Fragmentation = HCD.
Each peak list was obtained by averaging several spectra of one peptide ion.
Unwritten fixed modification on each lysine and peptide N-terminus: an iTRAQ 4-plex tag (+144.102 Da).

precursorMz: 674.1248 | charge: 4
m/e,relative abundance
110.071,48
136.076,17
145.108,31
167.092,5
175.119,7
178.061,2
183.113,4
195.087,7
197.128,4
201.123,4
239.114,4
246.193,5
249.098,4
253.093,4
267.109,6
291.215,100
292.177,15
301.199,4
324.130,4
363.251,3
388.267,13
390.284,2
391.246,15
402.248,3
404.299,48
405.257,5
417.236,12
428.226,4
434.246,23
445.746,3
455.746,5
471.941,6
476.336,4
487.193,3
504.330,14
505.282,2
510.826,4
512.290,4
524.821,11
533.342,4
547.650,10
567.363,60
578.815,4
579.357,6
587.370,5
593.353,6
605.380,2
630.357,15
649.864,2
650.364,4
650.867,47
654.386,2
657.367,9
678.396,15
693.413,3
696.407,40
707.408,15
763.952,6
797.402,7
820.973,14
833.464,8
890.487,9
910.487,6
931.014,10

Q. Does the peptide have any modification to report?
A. None.

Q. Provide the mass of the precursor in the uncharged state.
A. 2692.470 Da, i.e. (m/z − 1.00728) × 4.

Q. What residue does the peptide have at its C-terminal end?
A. The residue is lysine (K).

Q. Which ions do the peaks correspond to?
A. {"y1+": 291.215, "y2+": 404.299, "y3+": 567.363, "y4+": 696.407, "y5+": 833.464, "y5++": 417.236, "y6+": 890.487, "y6++": 445.746, "b1+": 292.177, "b2+": 391.246, "b3+": 504.330, "b4+": 605.380, "b7++": 524.821, "b8++": 593.353, "b9++": 650.867, "b9+++": 434.246, "b10++": 707.408, "b10+++": 471.941, "b11++": 763.952, "b12++": 820.973, "b12+++": 547.650, "b14++": 931.014, "y4-H2O+": 678.396, "b4-H2O+": 587.370, "a2+": 363.251, "a3+": 476.336, "int(GH-CO)": 167.092, "int(GH)": 195.087, "int(HE-CO)": 239.114, "int(HE-H2O)": 249.098, "int(HD)": 253.093, "int(HE)": 267.109, "int(GHE)": 324.130, "int(YGHE)": 487.193, "immonium H": 110.071, "immonium Y": 136.076, "intact tag": 145.108}

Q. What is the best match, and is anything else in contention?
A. FVITGNKHDLINYGHEYIK (0.99)

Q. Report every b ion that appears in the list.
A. b1, b2, b3, b4, b7, b8, b9, b10, b11, b12 and b14.

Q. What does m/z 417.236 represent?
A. The signal at m/z 417.236 corresponds to y5++, namely the last 5 residues (HEYIK), charge 2+.

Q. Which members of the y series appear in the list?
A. y1, y2, y3, y4, y5 and y6.